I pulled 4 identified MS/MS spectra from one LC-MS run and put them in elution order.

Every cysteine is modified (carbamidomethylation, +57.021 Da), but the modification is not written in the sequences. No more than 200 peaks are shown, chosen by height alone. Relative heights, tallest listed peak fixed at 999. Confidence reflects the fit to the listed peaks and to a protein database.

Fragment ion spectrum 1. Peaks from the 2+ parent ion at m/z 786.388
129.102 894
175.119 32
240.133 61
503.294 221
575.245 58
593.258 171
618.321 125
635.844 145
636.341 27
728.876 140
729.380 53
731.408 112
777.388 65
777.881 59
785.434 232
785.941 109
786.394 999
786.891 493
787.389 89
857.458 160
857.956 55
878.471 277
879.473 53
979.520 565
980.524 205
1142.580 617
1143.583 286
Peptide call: DGEKYTFIDTAGVR [confident, 99%]
PTMs: none; Formula: C69H106N18O24; Calculated monoisotopic mass: 1570.7627 Da; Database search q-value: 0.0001; Protein match: GTPase Der (der, Q88PJ3); Protein positions: 238-251; Precursor neutral mass: 1570.761 Da
Peak annotations: 175.12 y1, 503.29 y5, 618.32 y6, 731.41 y7, 878.47 y8, 979.52 y9, 1142.58 y10, 635.84 y11²⁺, 728.88 y13²⁺, 593.26 b5, 575.25 b5-H2O, 777.39 p-H2O²⁺, 786.39 p²⁺, 636.34 y11²⁺ 13C, 729.38 y13²⁺ 13C, 786.89 p²⁺ 13C, 787.39 p²⁺ 13C2, 879.47 y8 13C, 980.52 y9 13C, 1143.58 y10 13C

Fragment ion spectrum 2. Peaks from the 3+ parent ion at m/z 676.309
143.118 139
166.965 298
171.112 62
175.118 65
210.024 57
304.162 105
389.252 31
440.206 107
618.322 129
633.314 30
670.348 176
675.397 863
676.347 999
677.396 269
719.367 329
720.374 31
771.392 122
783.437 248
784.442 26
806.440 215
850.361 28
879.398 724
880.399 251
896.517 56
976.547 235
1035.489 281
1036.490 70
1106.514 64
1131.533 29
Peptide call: ANDTDYGLAAGVCTNDITR [fairly confident, 90%]
PTMs: only the fixed ones; Formula: C82H131N25O33S; Calculated monoisotopic mass: 2025.9062 Da; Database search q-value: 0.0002; Protein match: Betaine aldehyde dehydrogenase (betB, Q88CW7); Protein positions: 408-426; Precursor neutral mass: 2025.905 Da
Peak annotations: 175.12 y1, 389.25 y3, 618.32 y5, 719.37 y6, 879.40 y7, 440.21 y7²⁺, 1035.49 y9, 1106.51 y10, 850.36 b8, 143.12 int GL-CO, 171.11 int GL, 720.37 y6 13C, 880.40 y7 13C, 1036.49 y9 13C

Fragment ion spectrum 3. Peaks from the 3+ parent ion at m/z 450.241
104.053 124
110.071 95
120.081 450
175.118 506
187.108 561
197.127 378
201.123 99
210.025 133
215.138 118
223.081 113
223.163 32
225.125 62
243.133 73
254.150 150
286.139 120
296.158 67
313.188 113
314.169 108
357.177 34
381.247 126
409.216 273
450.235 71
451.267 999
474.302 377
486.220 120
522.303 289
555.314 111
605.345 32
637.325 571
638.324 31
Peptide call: DVAAELLDIYAR [confident, 99%]
PTMs: none; Formula: C60H97N15O20; Calculated monoisotopic mass: 1347.7034 Da; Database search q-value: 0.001; Protein match: Transcription-repair-coupling factor (mfd, Q88KZ1); Protein positions: 565-576; Precursor neutral mass: 1347.701 Da
Peak annotations: 175.12 y1, 409.22 y3, 522.30 y4, 637.33 y5, 286.14 b3, 357.18 b4, 486.22 b5, 187.11 a2, 215.14 int EL-CO, 225.13 int EL-H2O, 243.13 int EL, 296.16 int AEL-H2O, 314.17 int AEL, 638.32 y5 13C

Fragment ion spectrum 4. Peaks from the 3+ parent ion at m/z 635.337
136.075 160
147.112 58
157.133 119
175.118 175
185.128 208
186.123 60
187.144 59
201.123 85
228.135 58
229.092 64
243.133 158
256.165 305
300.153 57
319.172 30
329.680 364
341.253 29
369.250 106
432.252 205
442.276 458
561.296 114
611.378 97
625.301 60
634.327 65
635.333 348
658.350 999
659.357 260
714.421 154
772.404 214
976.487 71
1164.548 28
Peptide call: IAAILELGM(ox)GFNPELSGR [confident, 99%]
PTMs: oxidation on M9; Formula: C84H138N22O26S; Calculated monoisotopic mass: 1902.9873 Da; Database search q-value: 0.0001; Protein match: Lipopolysaccharide ABC export system, ATP-binding protein (PP_1779, Q88LZ7); Protein positions: 87-104; Precursor neutral mass: 1902.989 Da
Peak annotations: 175.12 y1, 319.17 y3, 432.25 y4, 561.30 y5, 658.35 y6, 329.68 y6²⁺, 772.40 y7, 976.49 y9, 185.13 b2, 256.17 b3, 369.25 b4, 611.38 b6, 157.13 a2, 341.25 a4, 635.33 p³⁺, 201.12 int LS, 243.13 int LE, 300.15 int ELG, 659.36 y6 13C

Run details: Taxonomy: Pseudomonas putida KT2440. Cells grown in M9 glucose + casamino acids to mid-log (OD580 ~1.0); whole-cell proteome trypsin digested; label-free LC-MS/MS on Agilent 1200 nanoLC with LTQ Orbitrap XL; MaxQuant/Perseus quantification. Sample conditions: strain: PaW85 (KT2440 isogenic); material: whole cells; genotype: truA deletion; medium: M9 glucose + casamino acids; time: mid-log phase. Digestion of the proteins employed trypsin. Spectra from LTQ Orbitrap XL.